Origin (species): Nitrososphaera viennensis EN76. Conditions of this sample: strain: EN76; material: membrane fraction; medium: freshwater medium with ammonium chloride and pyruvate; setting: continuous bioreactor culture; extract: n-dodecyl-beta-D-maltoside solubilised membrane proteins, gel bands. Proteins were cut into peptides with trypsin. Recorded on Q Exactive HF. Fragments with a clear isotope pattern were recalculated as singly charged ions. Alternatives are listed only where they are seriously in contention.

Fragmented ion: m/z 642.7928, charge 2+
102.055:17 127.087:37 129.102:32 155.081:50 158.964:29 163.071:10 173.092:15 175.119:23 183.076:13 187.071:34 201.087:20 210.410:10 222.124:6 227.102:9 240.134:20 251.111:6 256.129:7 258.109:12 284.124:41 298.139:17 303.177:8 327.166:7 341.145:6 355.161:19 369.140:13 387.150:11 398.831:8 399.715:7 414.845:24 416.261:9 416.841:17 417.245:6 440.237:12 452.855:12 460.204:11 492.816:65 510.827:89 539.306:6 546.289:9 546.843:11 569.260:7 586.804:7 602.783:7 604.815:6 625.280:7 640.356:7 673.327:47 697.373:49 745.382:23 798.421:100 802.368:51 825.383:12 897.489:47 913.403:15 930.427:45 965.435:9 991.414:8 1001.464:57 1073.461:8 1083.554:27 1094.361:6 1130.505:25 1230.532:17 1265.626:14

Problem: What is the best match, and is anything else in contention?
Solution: GPEAQEGRPAESG - confident, 99%

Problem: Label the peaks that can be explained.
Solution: 102.055: immonium E | 127.087: a2 | 155.081: b2 | 163.071: y2 | 256.129: a3 | 284.124: b3 | 298.139: PEA internal | 327.166: a4 | 355.161: b4 | 460.204: y5 | 673.327: y7 | 802.368: y8 | 825.383: b8 | 913.403: y9-NH3 | 930.427: y9 | 1001.464: y10 | 1130.505: y11

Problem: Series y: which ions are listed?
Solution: y2, y5, y7, y8, y9, y10 and y11.

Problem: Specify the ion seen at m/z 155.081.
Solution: m/z 155.081: b2, the first 2 residues (GP), charge 1+.